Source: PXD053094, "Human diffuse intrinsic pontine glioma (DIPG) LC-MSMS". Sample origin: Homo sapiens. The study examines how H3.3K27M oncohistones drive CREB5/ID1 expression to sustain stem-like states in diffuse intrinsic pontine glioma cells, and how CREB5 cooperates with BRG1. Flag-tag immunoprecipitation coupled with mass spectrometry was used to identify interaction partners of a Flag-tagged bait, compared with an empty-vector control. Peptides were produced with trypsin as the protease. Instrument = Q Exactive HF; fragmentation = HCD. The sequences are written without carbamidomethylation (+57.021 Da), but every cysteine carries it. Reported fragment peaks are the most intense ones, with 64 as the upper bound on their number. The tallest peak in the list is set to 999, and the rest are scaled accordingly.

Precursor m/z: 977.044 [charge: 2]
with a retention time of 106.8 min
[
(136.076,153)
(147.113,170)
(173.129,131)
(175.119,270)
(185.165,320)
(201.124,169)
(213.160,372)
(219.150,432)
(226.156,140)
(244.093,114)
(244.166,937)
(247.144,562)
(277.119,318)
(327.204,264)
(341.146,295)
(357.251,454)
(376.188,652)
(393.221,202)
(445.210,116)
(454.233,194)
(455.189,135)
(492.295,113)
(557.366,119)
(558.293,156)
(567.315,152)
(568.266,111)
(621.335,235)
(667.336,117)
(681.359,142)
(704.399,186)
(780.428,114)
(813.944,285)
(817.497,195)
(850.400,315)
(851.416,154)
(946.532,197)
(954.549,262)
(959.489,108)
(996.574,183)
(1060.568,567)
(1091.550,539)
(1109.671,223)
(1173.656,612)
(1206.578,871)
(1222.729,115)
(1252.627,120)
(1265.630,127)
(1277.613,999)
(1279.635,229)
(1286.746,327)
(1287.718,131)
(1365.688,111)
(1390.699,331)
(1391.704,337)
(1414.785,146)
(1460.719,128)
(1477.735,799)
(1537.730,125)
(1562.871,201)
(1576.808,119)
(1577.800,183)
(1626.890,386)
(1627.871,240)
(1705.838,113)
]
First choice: LVNPDQLLNEIM[Oxidation]SILPK (firm, 99%)
Cleavages seen: 13 of 16; Source protein: Maternal embryonic leucine zipper kinase (MELK, Q14680); Protein positions: 568-584; Observed mass: 1952.073 Da; Order not fixed by the main ion series: L1-V2, P4-D5, S13-I14
Ions assigned:
147.11 → y(1)+
244.17 → y(2)+
357.25 → y(3)+
557.37 → y(5)+
704.40 → y(6)+
817.50 → y(7)+
946.53 → y(8)+
1060.57 → y(9)+
1173.66 → y(10)+
1286.75 → y(11)+
1414.79 → y(12)+
1626.89 → y(14)+
813.94 → y(14)++
213.16 → b(2)+
327.20 → b(3)+
667.34 → b(6)+
780.43 → b(7)+
226.16 → y(2)-H2O+
996.57 → y(9)-CH4SO+
1562.87 → y(14)-CH4SO+
185.17 → a(2)+
341.15 → int. PDQ
454.23 → int. PDQL
455.19 → int. NPDQ
567.32 → int. PDQLL
681.36 → int. PDQLLN